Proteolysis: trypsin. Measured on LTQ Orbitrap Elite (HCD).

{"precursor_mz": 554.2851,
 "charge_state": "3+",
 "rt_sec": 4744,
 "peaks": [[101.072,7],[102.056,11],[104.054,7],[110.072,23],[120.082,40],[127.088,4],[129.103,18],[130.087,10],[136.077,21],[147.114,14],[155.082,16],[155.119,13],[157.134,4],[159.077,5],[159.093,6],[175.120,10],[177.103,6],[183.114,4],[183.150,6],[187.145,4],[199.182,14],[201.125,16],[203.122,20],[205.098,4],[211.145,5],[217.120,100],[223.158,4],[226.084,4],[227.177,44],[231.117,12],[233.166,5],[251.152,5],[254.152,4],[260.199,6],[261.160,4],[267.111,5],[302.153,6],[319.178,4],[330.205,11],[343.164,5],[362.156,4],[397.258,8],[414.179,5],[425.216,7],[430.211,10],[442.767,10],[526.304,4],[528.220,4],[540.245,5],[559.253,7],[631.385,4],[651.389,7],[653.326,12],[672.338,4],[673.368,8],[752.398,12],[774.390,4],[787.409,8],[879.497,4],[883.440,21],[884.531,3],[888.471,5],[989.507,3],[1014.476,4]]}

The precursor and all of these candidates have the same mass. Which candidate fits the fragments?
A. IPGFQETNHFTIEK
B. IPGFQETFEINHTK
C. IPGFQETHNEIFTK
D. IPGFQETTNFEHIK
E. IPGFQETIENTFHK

Option: D; peptide: IPGFQETTNFEHIK.

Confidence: 99%
Ion assignments:
mz,ion
147.114,y1
260.199,y2
397.258,y3
526.304,y4
673.368,y5
787.409,y6
888.471,y7
989.507,y8
774.390,y13(2+)
211.145,b2
672.338,b6
129.103,y1-18
130.087,y1-17
183.150,a2
302.153,int. PGF
414.179,int. FEH
430.211,int. PGFQ
528.220,int. NFEH
559.253,int. PGFQE
101.072,imm(Q)
102.056,imm(E)
110.072,imm(H)
120.082,imm(F)